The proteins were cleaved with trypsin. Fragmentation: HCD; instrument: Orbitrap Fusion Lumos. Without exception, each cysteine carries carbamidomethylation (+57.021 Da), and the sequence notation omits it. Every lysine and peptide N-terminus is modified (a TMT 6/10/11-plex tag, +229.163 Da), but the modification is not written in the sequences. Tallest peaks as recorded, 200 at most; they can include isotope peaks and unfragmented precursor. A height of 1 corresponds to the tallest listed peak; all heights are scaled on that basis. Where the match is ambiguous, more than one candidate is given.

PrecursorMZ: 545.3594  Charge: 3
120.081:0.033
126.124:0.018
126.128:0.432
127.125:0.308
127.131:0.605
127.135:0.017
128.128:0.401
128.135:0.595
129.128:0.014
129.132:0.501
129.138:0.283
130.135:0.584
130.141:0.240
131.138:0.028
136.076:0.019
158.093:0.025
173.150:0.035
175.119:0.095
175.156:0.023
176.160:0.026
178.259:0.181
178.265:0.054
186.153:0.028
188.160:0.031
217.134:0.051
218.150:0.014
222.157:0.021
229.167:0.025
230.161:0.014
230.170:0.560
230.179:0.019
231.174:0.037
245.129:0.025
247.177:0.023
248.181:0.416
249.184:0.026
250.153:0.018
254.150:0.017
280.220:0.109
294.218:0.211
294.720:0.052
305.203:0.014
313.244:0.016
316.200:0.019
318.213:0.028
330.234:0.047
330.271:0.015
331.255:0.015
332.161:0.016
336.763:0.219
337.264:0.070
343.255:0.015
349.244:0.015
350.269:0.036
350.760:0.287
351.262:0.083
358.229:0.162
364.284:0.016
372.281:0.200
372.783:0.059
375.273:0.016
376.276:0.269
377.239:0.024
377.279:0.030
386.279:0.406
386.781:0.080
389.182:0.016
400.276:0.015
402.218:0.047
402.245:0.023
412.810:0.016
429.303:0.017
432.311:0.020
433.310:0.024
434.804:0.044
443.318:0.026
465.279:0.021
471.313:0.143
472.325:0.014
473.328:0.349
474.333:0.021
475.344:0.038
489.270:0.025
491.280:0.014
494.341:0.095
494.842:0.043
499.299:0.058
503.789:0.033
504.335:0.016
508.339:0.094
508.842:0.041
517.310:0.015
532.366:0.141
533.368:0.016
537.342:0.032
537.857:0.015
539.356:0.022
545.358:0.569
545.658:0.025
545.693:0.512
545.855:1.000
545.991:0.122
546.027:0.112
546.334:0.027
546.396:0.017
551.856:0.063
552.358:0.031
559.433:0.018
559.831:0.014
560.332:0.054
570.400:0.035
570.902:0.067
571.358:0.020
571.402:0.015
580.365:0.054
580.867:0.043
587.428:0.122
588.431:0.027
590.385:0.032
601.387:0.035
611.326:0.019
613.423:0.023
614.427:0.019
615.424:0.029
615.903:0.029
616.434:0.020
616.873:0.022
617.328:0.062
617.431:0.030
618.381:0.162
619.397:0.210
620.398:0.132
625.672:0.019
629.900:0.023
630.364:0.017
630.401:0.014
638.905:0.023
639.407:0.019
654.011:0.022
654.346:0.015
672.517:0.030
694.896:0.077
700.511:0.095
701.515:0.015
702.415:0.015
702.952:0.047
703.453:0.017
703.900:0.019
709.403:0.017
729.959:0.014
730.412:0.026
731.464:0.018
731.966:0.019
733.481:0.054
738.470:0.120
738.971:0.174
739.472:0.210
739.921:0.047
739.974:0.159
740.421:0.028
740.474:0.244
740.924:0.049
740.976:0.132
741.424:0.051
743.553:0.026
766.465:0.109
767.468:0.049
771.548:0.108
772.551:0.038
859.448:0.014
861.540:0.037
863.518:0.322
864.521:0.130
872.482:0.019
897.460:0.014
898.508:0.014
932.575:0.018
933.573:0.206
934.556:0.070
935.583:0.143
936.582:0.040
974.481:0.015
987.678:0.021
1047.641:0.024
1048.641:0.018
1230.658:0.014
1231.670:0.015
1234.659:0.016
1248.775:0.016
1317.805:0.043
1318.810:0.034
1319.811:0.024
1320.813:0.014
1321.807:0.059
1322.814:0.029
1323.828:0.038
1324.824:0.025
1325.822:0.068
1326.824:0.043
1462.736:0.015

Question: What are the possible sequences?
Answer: KLAPFSGVK
Est. probability: 99%
Lower-ranked matches: none

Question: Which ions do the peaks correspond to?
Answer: immonium F = 120.081, tag reporter = 126.124, tag reporter = 126.128, tag reporter = 127.125, tag reporter = 127.131, tag reporter = 127.135, tag reporter = 128.128, tag reporter = 128.135, tag reporter = 129.128, tag reporter = 129.132, tag reporter = 129.138, tag reporter = 130.135, tag reporter = 130.141, tag reporter = 131.138, tag ion = 230.170, tag ion iso1 = 231.174, b1++ = 294.218, b1++ iso1 = 294.720, int(PFS) = 332.161, b2++ = 350.760, b2++ iso1 = 351.262, y1+ = 376.276, y1+ iso1 = 377.279, b3++ = 386.279, b3++ iso1 = 386.781, int(PFSG) = 389.182, b4++ = 434.804, y2+ = 475.344, b5++ = 508.339, b5++ iso1 = 508.842, y3+ = 532.366, y3+ iso1 = 533.368, p-H2O+++ = 539.356, p+++ = 545.358, p+++ iso1 = 545.693, p+++ iso2 = 546.027, b6++ = 551.856, b6++ iso1 = 552.358, a1+ = 559.433, b7-H2O++ = 571.358, b7++ = 580.365, b7++ iso1 = 580.867, b1+ = 587.428, b1+ iso1 = 588.431, y4-H2O+ = 601.387, y4+ = 619.397, y4+ iso1 = 620.398, b8++ = 629.900, b8++ iso1 = 630.401, a2+ = 672.517, b2+ = 700.511, b2+ iso1 = 701.515, a3+ = 743.553, y5+ = 766.465, y5+ iso1 = 767.468, b3+ = 771.548, b3+ iso1 = 772.551, y6+ = 863.518, y6+ iso1 = 864.521, y7+ = 934.556, y8+ = 1047.641, y8+ iso1 = 1048.641